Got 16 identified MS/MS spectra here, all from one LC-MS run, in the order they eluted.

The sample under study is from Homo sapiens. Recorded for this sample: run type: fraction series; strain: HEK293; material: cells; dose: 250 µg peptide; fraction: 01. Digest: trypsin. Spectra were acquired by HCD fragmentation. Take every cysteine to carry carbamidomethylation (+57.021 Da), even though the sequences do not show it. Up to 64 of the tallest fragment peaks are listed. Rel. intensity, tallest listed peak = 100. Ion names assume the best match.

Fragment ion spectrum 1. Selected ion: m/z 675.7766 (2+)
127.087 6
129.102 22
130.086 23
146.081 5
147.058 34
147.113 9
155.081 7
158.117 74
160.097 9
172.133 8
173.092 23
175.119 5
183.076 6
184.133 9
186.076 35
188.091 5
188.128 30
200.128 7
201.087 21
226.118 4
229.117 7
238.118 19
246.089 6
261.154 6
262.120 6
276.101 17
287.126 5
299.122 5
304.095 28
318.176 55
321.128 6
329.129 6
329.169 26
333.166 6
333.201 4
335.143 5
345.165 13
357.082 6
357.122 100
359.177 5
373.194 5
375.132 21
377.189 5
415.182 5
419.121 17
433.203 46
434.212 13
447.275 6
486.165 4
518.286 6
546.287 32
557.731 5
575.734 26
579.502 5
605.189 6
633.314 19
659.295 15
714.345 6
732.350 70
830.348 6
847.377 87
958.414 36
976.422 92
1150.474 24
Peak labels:
y1+: 147.113
y2+: 261.154
y3+: 318.176
y4+: 433.203
y5+: 546.287
y7+: 732.350
y8+: 847.377
y9+: 976.422
b3+: 375.132
y1-H2O+: 129.102
y1-NH3+: 130.086
y7-H2O+: 714.345
y8-NH3+: 830.348
y9-H2O+: 958.414
b3-H2O+: 357.122
b4-H2O+: 486.165
internal ID: 229.117
internal DGEI: 415.182
Sequence: [Carbamyl]-EAMEDGEIDGNK
Estimated probability: 99%
Precursor mass error: -1.4 ppm; Backbone bonds with an ion: 8 of 11; From protein: Nucleolin (NCL, P19338); Protein's organism: Homo sapiens

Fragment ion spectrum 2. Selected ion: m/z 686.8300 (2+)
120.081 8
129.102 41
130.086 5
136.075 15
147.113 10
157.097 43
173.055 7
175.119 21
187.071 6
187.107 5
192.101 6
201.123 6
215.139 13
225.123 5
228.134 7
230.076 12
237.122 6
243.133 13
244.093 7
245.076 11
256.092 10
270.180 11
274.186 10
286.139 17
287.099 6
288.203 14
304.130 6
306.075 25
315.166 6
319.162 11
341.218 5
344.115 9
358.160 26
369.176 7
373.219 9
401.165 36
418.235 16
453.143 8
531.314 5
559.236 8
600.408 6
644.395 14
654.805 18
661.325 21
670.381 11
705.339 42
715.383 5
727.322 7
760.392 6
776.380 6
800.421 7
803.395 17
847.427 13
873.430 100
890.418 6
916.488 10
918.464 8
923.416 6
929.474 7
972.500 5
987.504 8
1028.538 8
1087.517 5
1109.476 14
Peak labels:
y1+: 147.113
y7+: 705.339
y8+: 776.380
y9+: 873.430
y10+: 972.500
y11+: 1087.517
b1+: 157.097
b2+: 286.139
b3+: 401.165
y1-NH3+: 130.086
y3-H2O+: 315.166
a1+: 129.102
internal PSTSAD: 559.236
Sequence: [Carbamyl]-IEDVPAPSTSADK
Estimated probability: 99%
Precursor mass error: -4.6 ppm; Backbone bonds with an ion: 7 of 12; From protein: Nuclear autoantigenic sperm protein (NASP, P49321); Protein's organism: Homo sapiens

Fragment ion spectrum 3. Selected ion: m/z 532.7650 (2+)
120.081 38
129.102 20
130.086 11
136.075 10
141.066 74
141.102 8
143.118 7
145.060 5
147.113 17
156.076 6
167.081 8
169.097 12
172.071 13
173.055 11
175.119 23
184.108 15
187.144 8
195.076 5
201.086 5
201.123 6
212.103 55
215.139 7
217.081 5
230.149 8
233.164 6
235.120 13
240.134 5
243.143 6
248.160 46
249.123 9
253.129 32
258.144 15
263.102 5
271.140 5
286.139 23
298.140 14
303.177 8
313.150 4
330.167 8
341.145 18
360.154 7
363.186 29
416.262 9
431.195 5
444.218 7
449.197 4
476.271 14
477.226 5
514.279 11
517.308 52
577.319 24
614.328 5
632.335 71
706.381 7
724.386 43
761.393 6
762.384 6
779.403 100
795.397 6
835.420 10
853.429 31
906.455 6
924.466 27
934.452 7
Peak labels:
y1+: 147.113
y2+: 248.160
y3+: 363.186
y4+: 476.271
y5+: 577.319
y6+: 724.386
y7+: 853.429
y8+: 924.466
b1+: 141.066
b2+: 212.103
b3+: 341.145
y1-H2O+: 129.102
y1-NH3+: 130.086
y2-H2O+: 230.149
y6-H2O+: 706.381
y7-H2O+: 835.420
y8-H2O+: 906.455
a2+: 184.108
a3+: 313.150
internal TI-CO: 187.144
internal AE: 201.086
internal TI: 215.139
internal DT: 217.081
internal FT: 249.123
internal TID: 330.167
imm F: 120.081
Sequence: [Carbamyl]-PAEFTIDTK
Estimated probability: 99%
Precursor mass error: -2.9 ppm; Backbone bonds with an ion: 8 of 8; From protein: Filamin-B (FLNB, O75369); Protein's organism: Homo sapiens

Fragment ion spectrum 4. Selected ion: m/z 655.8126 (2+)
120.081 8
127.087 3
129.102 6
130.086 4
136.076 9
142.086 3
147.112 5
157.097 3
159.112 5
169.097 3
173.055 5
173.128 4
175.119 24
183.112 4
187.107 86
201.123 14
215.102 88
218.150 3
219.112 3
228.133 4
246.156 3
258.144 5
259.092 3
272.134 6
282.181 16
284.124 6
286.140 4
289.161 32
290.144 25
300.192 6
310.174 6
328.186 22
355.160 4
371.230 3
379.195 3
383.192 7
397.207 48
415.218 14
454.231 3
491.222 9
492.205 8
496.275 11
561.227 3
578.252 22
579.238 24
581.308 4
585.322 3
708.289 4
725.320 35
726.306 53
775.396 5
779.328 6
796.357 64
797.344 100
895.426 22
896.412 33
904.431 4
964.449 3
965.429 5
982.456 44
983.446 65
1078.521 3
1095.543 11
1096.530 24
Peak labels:
y1+: 175.119
y2+: 290.144
y4+: 492.205
y5+: 579.238
y6+: 726.306
y7+: 797.344
y8+: 896.412
y9+: 983.446
y10+: 1096.530
b2+: 215.102
b3+: 328.186
b4+: 415.218
b6+: 585.322
y2-H2O+: 272.134
y5-H2O+: 561.227
y6-H2O+: 708.289
y7-H2O+: 779.328
y9-H2O+: 965.429
y10-H2O+: 1078.521
b3-H2O+: 310.174
b4-H2O+: 397.207
b5-H2O+: 496.275
a2+: 187.107
a3+: 300.192
internal LS-CO: 173.128
internal LS-H2O: 183.112
internal LS: 201.123
internal AF: 219.112
internal SVA: 258.144
internal LSVA: 371.230
imm F: 120.081
Sequence: DVLSVAFSSDN[Deamidated]R
Estimated probability: 95%
Precursor mass error: -3.3 ppm; Backbone bonds with an ion: 9 of 11; From protein: Small ribosomal subunit protein RACK1 (RACK1, P63244); Protein's organism: Homo sapiens

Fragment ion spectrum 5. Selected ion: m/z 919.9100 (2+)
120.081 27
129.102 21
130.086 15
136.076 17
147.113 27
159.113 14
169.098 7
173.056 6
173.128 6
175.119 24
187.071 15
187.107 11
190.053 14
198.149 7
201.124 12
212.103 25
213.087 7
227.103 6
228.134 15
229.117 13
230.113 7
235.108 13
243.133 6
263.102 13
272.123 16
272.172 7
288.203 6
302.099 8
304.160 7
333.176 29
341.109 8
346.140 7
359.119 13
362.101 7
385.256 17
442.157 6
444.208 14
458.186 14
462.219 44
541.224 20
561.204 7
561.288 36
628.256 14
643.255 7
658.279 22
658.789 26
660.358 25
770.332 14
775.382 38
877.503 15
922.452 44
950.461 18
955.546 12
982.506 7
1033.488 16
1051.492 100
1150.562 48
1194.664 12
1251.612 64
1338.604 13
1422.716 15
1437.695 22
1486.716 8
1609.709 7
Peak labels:
y1+: 147.113
y3+: 333.176
y4+: 462.219
y5+: 561.288
y6+: 660.358
y7+: 775.382
y8+: 922.452
y9+: 1051.492
y10+: 1150.562
y11+: 1251.612
y15+: 1609.709
b2+: 230.113
y1-H2O+: 129.102
y1-NH3+: 130.086
y4-H2O+: 444.208
y9-H2O+: 1033.488
b2-H2O+: 212.103
b8-H2O+: 770.332
internal GD: 173.056
internal TV-CO: 173.128
internal GE: 187.071
internal TV: 201.124
internal VE: 229.117
internal FD-CO: 235.108
internal FD: 263.102
internal VGD: 272.123
internal DGE: 302.099
internal GDGE: 359.119
imm F: 120.081
Sequence: [Carbamyl]-SVGDGETVEFDVVEGEK
Estimated probability: 99%
Precursor mass error: -8.9 ppm; Backbone bonds with an ion: 11 of 16

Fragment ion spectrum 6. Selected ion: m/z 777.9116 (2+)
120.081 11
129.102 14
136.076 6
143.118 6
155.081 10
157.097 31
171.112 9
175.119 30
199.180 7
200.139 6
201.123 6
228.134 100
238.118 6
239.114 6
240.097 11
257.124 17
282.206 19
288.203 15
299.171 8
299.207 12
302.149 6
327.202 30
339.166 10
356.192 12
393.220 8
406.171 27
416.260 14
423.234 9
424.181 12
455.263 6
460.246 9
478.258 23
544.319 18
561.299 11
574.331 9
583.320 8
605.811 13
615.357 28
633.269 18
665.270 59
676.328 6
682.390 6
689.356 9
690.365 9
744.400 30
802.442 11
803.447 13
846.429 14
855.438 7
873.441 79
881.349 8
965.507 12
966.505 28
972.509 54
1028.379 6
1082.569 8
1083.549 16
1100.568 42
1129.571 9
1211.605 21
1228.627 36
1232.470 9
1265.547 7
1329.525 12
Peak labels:
y1+: 175.119
y2+: 288.203
y3+: 416.260
y4+: 544.319
y5+: 615.357
y6+: 744.400
y7+: 873.441
y8+: 972.509
y9+: 1100.568
y10+: 1228.627
b1+: 157.097
b2+: 228.134
b3+: 327.202
b4+: 455.263
b5+: 583.320
b6+: 682.390
y7-H2O+: 855.438
y9-NH3+: 1083.549
y10-NH3+: 1211.605
y10-H2O++: 605.811
a1+: 129.102
a2+: 200.139
a3+: 299.207
internal AV-CO: 143.118
internal AV: 171.112
internal QQ: 257.124
internal AVQ: 299.171
internal VQQ: 356.192
Sequence: [Carbamyl]-LAVQQVEEAQQLR
Estimated probability: 99%
Precursor mass error: -4.8 ppm; Backbone bonds with an ion: 12 of 12; From protein: Golgi integral membrane protein 4 (GOLIM4, O00461); Protein's organism: Homo sapiens

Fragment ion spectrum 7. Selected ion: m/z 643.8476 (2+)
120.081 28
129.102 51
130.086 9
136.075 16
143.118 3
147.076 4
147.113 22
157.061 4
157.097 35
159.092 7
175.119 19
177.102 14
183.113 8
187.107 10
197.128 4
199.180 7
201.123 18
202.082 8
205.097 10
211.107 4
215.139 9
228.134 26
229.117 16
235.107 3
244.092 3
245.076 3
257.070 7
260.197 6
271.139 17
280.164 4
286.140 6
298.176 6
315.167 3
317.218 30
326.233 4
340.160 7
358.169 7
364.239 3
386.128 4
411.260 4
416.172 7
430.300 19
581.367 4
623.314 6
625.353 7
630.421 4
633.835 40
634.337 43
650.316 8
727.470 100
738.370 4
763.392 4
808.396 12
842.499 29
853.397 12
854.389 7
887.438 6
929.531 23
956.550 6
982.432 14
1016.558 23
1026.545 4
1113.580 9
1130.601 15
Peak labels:
y1+: 147.113
y2+: 260.197
y3+: 317.218
y4+: 430.300
y6+: 630.421
y7+: 727.470
y7++: 364.239
y8+: 842.499
y9+: 929.531
y10+: 1016.558
y11+: 1130.601
b1+: 157.097
b2+: 271.139
b3+: 358.169
y1-NH3+: 130.086
y11-NH3+: 1113.580
b3-H2O+: 340.160
a1+: 129.102
internal SL-H2O: 183.113
internal SL: 201.123
internal NS: 202.082
internal PSL-H2O: 280.164
internal PSL: 298.176
internal PSLI: 411.260
internal PSLIGL: 581.367
Sequence: [Carbamyl]-LNSSDPSLIGLK
Estimated probability: 99%
Precursor mass error: -5.5 ppm; Backbone bonds with an ion: 10 of 11; From protein: Probable ATP-dependent RNA helicase DDX20 (DDX20, Q9UHI6); Protein's organism: Homo sapiens

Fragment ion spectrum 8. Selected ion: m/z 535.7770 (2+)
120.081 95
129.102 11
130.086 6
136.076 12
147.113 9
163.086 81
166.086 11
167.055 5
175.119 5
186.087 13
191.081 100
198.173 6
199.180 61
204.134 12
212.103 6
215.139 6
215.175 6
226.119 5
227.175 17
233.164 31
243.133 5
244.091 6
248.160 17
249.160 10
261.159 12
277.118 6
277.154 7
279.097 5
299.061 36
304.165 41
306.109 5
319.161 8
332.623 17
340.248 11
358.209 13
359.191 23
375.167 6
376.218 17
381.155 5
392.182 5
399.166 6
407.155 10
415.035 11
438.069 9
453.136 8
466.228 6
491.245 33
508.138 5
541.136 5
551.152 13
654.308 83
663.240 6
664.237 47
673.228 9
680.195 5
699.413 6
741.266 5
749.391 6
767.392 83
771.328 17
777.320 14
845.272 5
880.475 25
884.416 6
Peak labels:
y1+: 147.113
y2+: 248.160
y3+: 376.218
y4+: 491.245
y5+: 654.308
y6+: 767.392
y7+: 880.475
b1+: 191.081
b2+: 304.165
y1-H2O+: 129.102
y1-NH3+: 130.086
y3-H2O+: 358.209
y3-NH3+: 359.191
a1+: 163.086
internal LL-CO: 199.180
internal LL: 227.175
internal DQ: 244.091
internal LY-CO: 249.160
internal LY: 277.154
internal YD: 279.097
internal LYD: 392.182
internal YDQ: 407.155
imm F: 120.081
imm Y: 136.076
Sequence: [Carbamyl]-FLLYDQTK
Estimated probability: 99%
Precursor mass error: -4.6 ppm; Backbone bonds with an ion: 7 of 7; From protein: Polymerase delta-interacting protein 2 (POLDIP2, Q9Y2S7); Protein's organism: Homo sapiens

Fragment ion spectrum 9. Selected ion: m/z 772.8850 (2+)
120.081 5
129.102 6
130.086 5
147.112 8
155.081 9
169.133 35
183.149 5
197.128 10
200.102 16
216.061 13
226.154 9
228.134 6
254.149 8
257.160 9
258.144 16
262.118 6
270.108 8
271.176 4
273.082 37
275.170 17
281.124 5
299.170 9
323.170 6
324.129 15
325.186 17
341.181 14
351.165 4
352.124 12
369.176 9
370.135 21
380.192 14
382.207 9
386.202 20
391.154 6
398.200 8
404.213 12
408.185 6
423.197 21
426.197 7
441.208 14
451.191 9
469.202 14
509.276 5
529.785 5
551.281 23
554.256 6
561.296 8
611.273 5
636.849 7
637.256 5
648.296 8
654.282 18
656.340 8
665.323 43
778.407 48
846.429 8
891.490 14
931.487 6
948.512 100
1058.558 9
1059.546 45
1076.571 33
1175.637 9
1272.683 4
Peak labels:
y1+: 147.112
y2+: 275.170
y3+: 404.213
y4+: 551.281
y5+: 665.323
y6+: 778.407
y7+: 891.490
y8+: 948.512
y9+: 1076.571
y10+: 1175.637
y11+: 1272.683
y11++: 636.849
b2+: 216.061
b3+: 273.082
b4+: 370.135
b5+: 469.202
b7+: 654.282
y1-H2O+: 129.102
y1-NH3+: 130.086
y2-H2O+: 257.160
y2-NH3+: 258.144
y3-H2O+: 386.202
y5-NH3+: 648.296
y8-NH3+: 931.487
y9-H2O+: 1058.558
y9-NH3+: 1059.546
y9-H2O++: 529.785
b4-H2O+: 352.124
b5-H2O+: 451.191
b7-NH3+: 637.256
a5+: 441.208
internal GP: 155.081
internal PV-CO: 169.133
internal PV: 197.128
internal VQ: 228.134
internal GPV: 254.149
internal NF: 262.118
internal DGP: 270.108
internal QGI: 299.170
internal PVQ: 325.186
internal DGPV: 369.176
internal GPVQ: 382.207
imm F: 120.081
Sequence: [Carbamyl]-GDGPVQGIINFEQK
Estimated probability: 99%
Precursor mass error: -4.9 ppm; Backbone bonds with an ion: 12 of 13; From protein: Superoxide dismutase [Cu-Zn] (SOD1, P00441); Protein's organism: Homo sapiens

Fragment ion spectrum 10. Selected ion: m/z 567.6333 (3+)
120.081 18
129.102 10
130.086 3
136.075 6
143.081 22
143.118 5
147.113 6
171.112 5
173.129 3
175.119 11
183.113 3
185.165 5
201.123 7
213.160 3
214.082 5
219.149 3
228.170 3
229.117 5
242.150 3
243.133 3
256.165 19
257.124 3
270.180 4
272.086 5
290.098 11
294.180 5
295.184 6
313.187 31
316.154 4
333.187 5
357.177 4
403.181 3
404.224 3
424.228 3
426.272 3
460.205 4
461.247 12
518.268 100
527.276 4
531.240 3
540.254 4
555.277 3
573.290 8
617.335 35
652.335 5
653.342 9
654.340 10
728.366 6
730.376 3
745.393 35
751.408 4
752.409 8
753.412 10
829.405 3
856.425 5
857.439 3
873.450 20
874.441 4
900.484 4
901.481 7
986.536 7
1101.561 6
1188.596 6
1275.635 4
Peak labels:
y1+: 175.119
y3+: 333.187
y4+: 404.224
y5+: 461.247
y6+: 518.268
y7+: 617.335
y8+: 745.393
y9+: 873.450
y10+: 986.536
y11+: 1101.561
y12+: 1188.596
y13+: 1275.635
b1+: 143.081
b2+: 256.165
b3+: 313.187
b4+: 426.272
y8-NH3+: 728.366
y9-NH3+: 856.425
a2+: 228.170
internal IG-CO: 143.118
internal IG: 171.112
internal LS-CO: 173.129
internal LS-H2O: 183.113
internal LS: 201.123
internal DL: 229.117
internal LQ: 242.150
internal QQ: 257.124
internal SSD-H2O: 272.086
internal SSD: 290.098
internal DLQ: 357.177
internal LSSD: 403.181
Sequence: [Carbamyl]-VIGLSSDLQQVGGASAR
Estimated probability: 99%
Precursor mass error: -4.3 ppm; Backbone bonds with an ion: 15 of 16; From protein: Eukaryotic translation initiation factor 3 subunit F (EIF3F, O00303); Protein's organism: Homo sapiens

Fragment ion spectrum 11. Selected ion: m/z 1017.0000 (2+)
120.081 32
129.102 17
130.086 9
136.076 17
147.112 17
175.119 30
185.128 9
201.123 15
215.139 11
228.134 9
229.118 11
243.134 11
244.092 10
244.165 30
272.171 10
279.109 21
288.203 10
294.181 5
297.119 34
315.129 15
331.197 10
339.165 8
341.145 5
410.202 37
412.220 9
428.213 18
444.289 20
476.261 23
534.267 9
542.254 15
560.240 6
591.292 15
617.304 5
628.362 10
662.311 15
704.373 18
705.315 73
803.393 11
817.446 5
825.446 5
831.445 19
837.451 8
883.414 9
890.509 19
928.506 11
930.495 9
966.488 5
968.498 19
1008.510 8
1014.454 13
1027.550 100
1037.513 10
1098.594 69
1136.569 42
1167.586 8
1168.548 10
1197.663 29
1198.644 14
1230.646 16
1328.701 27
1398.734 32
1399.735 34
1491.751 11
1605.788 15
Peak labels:
y1+: 175.119
y2+: 288.203
y4+: 444.289
y8+: 831.445
y9+: 930.495
y10+: 1027.550
y11+: 1098.594
y12+: 1197.663
y13+: 1328.701
y14+: 1491.751
y15+: 1605.788
y15++: 803.393
b3+: 315.129
b4+: 428.213
b5+: 542.254
b6+: 705.315
b3-H2O+: 297.119
b4-H2O+: 410.202
precursor-NH3++: 1008.510
internal SI: 201.123
internal IN: 228.134
imm Y: 136.076
Sequence: [Carbamyl]-PSSINYMVAPVTGNDVGIR
Estimated probability: 99%
Precursor mass error: -9.5 ppm; Backbone bonds with an ion: 12 of 18; From protein: Syntenin-1 (SDCBP, O00560); Protein's organism: Homo sapiens

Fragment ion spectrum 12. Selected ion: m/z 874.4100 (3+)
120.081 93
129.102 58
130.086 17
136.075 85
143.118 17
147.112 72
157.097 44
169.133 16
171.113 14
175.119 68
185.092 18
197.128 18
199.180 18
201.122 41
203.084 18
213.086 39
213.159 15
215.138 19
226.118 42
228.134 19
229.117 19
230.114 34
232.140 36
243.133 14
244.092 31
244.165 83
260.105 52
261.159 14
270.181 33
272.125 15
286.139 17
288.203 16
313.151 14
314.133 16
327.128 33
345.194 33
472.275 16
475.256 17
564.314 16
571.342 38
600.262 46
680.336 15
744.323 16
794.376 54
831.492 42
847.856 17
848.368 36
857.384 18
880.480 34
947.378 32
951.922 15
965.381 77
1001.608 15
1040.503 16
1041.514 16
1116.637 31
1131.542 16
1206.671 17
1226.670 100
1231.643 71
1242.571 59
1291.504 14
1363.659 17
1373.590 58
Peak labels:
y1+: 147.112
y2+: 244.165
y4+: 472.275
y5+: 571.342
y7+: 831.492
y9+: 1001.608
y10+: 1116.637
y11+: 1231.643
b2+: 226.118
b3+: 313.151
b6+: 600.262
b9+: 965.381
b12+: 1291.504
y1-H2O+: 129.102
y1-NH3+: 130.086
b9-H2O+: 947.378
internal DGL: 286.139
internal PDN: 327.128
internal FIVD: 475.256
imm F: 120.081
imm Y: 136.075
Sequence: PQSATDYSDPDNVDDGLFIVDIPK
Estimated probability: 99%
Precursor mass error: -3.8 ppm; Backbone bonds with an ion: 13 of 23; From protein: Transport and Golgi organization protein 1 homolog (MIA3, Q5JRA6); Protein's organism: Homo sapiens

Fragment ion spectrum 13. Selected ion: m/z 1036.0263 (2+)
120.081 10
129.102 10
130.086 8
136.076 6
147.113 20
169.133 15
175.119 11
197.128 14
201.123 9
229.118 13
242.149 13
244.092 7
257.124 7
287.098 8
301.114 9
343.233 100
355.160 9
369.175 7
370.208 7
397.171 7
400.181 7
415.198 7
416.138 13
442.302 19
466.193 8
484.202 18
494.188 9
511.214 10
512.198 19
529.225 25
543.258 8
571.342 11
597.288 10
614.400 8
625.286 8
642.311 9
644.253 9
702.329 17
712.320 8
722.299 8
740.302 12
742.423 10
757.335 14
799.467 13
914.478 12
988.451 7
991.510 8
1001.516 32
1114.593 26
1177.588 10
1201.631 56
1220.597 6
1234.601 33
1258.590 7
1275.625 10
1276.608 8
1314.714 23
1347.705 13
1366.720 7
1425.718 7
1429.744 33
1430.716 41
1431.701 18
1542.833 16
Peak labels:
y1+: 147.113
y3+: 343.233
y4+: 442.302
y5+: 571.342
y8+: 914.478
y9+: 1001.516
y10+: 1114.593
y11+: 1201.631
y12+: 1314.714
y13+: 1429.744
y14+: 1542.833
b2+: 229.118
b4+: 400.181
b5+: 529.225
b6+: 642.311
b7+: 757.335
y1-H2O+: 129.102
y1-NH3+: 130.086
b5-H2O+: 511.214
b5-NH3+: 512.198
b6-NH3+: 625.286
b7-NH3+: 740.302
a2+: 201.123
internal VP-CO: 169.133
internal VP: 197.128
internal NE: 244.092
internal DGN: 287.098
internal GNE: 301.114
internal DGNE: 416.138
Sequence: LDGNELDLSLSDLN[Deamidated]EVPVK
Estimated probability: 99%
Precursor mass error: +0.6 ppm; Backbone bonds with an ion: 13 of 18; From protein: Leucine-rich repeat-containing protein 59 (LRRC59, Q96AG4); Protein's organism: Homo sapiens

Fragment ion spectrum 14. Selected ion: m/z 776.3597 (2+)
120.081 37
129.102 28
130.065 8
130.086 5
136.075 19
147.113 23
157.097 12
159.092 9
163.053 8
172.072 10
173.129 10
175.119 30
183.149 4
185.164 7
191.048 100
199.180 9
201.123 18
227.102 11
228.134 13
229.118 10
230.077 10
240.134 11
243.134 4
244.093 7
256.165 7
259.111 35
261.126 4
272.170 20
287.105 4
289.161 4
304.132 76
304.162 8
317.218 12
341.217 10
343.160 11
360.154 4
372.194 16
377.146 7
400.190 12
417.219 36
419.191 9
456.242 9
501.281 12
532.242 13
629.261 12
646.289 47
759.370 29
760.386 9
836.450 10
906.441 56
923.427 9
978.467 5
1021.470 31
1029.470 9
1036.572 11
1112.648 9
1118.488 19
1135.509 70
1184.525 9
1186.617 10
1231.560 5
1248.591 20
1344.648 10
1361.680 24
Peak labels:
y1+: 175.119
y2+: 289.161
y4+: 532.242
y6+: 759.370
y8+: 1021.470
y10+: 1248.591
y11+: 1361.680
b1+: 191.048
b2+: 304.132
b3+: 417.219
b5+: 646.289
b7+: 906.441
b9+: 1135.509
y3-NH3+: 400.190
y10-NH3+: 1231.560
y11-NH3+: 1344.648
b2-CH4SO+: 240.134
b5-NH3+: 629.261
b9-NH3+: 1118.488
a1+: 163.053
internal LN: 228.134
internal ND: 230.077
internal DQ: 244.093
internal LLN: 341.217
internal LND: 343.160
internal NDF: 377.146
internal LLND: 456.242
imm F: 120.081
Sequence: [Carbamyl]-M[Oxidation]LLNDFLNDQNR
Estimated probability: 99%
Precursor mass error: -6.4 ppm; Backbone bonds with an ion: 11 of 11; From protein: Hydroxymethylglutaryl-CoA synthase, cytoplasmic (HMGCS1, Q01581); Protein's organism: Homo sapiens

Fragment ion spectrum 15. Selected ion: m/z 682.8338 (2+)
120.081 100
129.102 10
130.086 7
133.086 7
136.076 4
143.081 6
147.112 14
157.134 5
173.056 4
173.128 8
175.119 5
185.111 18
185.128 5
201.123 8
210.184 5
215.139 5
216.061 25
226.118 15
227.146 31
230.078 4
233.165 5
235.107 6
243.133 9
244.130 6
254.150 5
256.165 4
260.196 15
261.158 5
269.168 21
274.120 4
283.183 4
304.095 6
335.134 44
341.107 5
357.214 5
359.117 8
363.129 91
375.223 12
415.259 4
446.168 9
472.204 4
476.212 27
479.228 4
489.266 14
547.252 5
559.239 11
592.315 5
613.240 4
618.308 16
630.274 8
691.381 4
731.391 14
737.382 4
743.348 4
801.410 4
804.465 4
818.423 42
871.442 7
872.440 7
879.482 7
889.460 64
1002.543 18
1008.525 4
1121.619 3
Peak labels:
y1+: 147.112
y2+: 260.196
y3+: 375.223
y4+: 489.266
y5+: 618.308
y6+: 731.391
y7+: 818.423
y8+: 889.460
y9+: 1002.543
b2+: 216.061
b3+: 363.129
b4+: 476.212
b5+: 547.252
y1-H2O+: 129.102
y1-NH3+: 130.086
y3-H2O+: 357.214
y8-H2O+: 871.442
y8-NH3+: 872.440
a3+: 335.134
internal LA-CO: 157.134
internal SL-CO: 173.128
internal LA: 185.128
internal SL: 201.123
internal LE-CO: 215.139
internal ND: 230.078
internal FL-CO: 233.165
internal LE: 243.133
internal FL: 261.158
internal END-H2O: 341.107
internal END: 359.117
internal LEND: 472.204
imm F: 120.081
Sequence: [Carbamyl]-GDFLASLENDIK
Estimated probability: 99%
Precursor mass error: -6.5 ppm; Backbone bonds with an ion: 10 of 11; From protein: Vesicle-fusing ATPase (NSF, P46459); Protein's organism: Homo sapiens

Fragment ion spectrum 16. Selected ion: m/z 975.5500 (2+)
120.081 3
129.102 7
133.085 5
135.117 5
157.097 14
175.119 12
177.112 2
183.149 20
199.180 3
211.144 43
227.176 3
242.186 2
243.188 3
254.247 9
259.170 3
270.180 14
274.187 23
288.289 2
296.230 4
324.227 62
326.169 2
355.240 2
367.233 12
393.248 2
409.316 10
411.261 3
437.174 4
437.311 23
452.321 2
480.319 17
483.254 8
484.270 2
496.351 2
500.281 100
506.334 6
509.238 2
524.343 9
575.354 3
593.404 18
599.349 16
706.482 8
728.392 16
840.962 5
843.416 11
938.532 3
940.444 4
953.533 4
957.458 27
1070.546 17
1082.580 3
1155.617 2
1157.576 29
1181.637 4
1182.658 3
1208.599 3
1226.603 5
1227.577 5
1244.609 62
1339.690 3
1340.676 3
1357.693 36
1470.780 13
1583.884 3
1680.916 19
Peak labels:
y1+: 175.119
y2+: 274.187
y4+: 500.281
y5+: 599.349
y6+: 728.392
y7+: 843.416
y8+: 957.458
y9+: 1070.546
y10+: 1157.576
y11+: 1244.609
y12+: 1357.693
y13+: 1470.780
y15+: 1680.916
y15++: 840.962
b1+: 157.097
b2+: 270.180
b3+: 367.233
b4+: 480.319
b5+: 593.404
b6+: 706.482
y4-NH3+: 483.254
y8-NH3+: 940.444
y11-H2O+: 1226.603
y11-NH3+: 1227.577
y12-H2O+: 1339.690
y12-NH3+: 1340.676
a1+: 129.102
a2+: 242.186
a4+: 452.321
internal IP-CO: 183.149
internal LL-CO: 199.180
internal IP: 211.144
internal LL: 227.176
internal IPL: 324.227
internal EVP: 326.169
internal IPLL: 437.311
internal PLLLS: 524.343
Sequence: [Carbamyl]-LIPLLLSSLNDEVPEVR
Estimated probability: 90%
Precursor mass error: +1.1 ppm; Backbone bonds with an ion: 15 of 16; From protein: Dynein axonemal assembly factor 5 (DNAAF5, Q86Y56); Protein's organism: Homo sapiens